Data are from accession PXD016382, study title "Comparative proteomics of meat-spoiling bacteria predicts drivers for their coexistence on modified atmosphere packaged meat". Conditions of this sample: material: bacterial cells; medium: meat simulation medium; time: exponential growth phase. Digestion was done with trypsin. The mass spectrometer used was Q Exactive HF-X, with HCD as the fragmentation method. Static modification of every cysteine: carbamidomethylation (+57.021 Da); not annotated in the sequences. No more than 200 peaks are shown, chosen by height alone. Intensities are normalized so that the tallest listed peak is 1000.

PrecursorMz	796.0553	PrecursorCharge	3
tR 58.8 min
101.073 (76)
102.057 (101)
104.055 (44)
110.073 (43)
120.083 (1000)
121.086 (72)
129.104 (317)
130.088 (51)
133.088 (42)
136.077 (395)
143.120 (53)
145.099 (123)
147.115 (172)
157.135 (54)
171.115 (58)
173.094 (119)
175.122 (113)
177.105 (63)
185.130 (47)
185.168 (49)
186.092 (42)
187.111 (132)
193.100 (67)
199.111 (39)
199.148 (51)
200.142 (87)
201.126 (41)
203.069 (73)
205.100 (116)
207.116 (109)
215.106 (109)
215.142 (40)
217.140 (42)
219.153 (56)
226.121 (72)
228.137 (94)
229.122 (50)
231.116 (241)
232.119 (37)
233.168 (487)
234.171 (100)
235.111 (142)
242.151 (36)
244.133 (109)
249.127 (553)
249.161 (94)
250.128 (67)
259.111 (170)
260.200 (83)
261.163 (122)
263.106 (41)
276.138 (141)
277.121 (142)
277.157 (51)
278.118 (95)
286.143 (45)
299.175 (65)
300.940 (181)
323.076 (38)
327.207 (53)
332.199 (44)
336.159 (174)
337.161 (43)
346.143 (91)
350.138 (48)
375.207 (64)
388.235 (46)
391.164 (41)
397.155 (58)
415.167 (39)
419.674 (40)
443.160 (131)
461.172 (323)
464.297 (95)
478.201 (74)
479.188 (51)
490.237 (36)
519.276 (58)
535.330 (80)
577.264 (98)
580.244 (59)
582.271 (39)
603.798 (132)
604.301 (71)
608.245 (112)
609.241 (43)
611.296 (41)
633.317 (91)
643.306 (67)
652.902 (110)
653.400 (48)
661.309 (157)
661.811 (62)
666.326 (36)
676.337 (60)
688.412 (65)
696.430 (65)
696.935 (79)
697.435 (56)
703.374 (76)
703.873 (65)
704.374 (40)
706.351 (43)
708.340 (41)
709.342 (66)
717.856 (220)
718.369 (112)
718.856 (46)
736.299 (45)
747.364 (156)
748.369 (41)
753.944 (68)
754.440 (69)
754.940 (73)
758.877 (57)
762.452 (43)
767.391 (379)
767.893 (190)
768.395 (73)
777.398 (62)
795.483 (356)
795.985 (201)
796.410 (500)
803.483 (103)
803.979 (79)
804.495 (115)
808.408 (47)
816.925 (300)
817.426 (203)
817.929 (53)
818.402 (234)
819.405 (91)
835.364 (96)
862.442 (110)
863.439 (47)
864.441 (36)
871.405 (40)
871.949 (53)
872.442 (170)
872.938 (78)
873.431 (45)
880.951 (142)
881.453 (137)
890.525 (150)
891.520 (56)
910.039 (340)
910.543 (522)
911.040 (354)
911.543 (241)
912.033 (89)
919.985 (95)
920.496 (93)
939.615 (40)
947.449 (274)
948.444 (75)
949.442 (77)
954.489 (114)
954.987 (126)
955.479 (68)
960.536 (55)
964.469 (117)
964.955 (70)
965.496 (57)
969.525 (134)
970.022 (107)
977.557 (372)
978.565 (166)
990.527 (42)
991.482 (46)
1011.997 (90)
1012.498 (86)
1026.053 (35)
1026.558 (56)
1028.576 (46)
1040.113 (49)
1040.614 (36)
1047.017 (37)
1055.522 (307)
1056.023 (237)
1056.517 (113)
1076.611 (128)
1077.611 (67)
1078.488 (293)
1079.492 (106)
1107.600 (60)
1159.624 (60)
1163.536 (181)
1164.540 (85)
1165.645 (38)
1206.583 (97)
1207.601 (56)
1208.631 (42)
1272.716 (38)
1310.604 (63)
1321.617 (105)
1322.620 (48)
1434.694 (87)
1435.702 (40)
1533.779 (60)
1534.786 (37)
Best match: EFSDFQVVLDKMEANNMNVR [very strong, 99%]
Elemental formula: C102H160N28O34S2; Monoisotopic mass: 2385.1093 Da; Intensity explained: 47%; Backbone bonds with an ion: 17 of 19; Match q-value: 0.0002; Protein: Protein DltD (dltD, A0AAW9K235); Position in protein: 298-317; Protein's organism: Carnobacterium maltaromaticum
Annotation: 120.083 F immonium, 249.127 a2, 767.391 y13²⁺, 461.172 b4-H2O, 1055.522 y18²⁺, 816.925 y14²⁺, 1078.488 y9, 947.449 y8, 1056.023 y18²⁺ M+1, 818.402 y7, 717.856 y12²⁺, 817.426 y14²⁺ M+1, 767.893 y13²⁺ M+1, 1163.536 b10-NH3, 336.159 a3, 259.111 b2-H2O, 872.442 y15-NH3²⁺, 661.309 y11²⁺, 747.364 y6, 880.951 y15²⁺, 235.111 internal FS, 277.121 b2, 276.138 internal FQ, 881.453 y15²⁺ M+1, 603.798 y10²⁺, 954.987 y16²⁺ M+1, 954.489 y16²⁺, 1056.517 y18²⁺ M+2, 175.122 y1, 608.245 b5-H2O, 207.116 internal FS-CO, 244.133 internal DK, 1079.492 y9 M+1, 1321.617 y11, 102.057 a1, 1206.583 y10, 835.364 b7-H2O, 228.137 internal QV, 633.317 y5, 819.405 y7 M+1, 346.143 b3-H2O, 1011.997 y17²⁺, 1434.694 y12, 200.142 internal QV-CO, 1012.498 y17²⁺ M+1, 1164.540 b10-NH3 M+1, 872.938 y15-NH3²⁺ M+1, 101.073 Q immonium, 478.201 internal SDFQ, 203.069 internal SD, 768.395 y13²⁺ M+2, 121.086 F immonium M+1, 604.301 y10²⁺ M+1, 250.128 a2 M+1, 709.342 y12-NH3²⁺, 375.207 internal FQV, 661.811 y11²⁺ M+1, 1533.779 y13, 519.276 y4, 758.877 y13-NH3²⁺, 817.929 y14²⁺ M+2, 327.207 internal QVV, 871.949 y15-H2O²⁺, 479.188 b4, 199.148 internal VV, 229.122 internal LD, 1322.620 y11 M+1, 350.138 internal FSD, 808.408 y14-NH3²⁺, 388.235 y3, 736.299 b6-H2O, 104.055 M immonium, 337.161 a3 M+1, 201.126 internal LD-CO, 263.106 internal DF, 748.369 y6 M+1, 391.164 internal DFQ, 1435.702 y12 M+1, 1534.786 y13 M+1, 1047.017 y18-NH3²⁺, 490.237 internal DFQV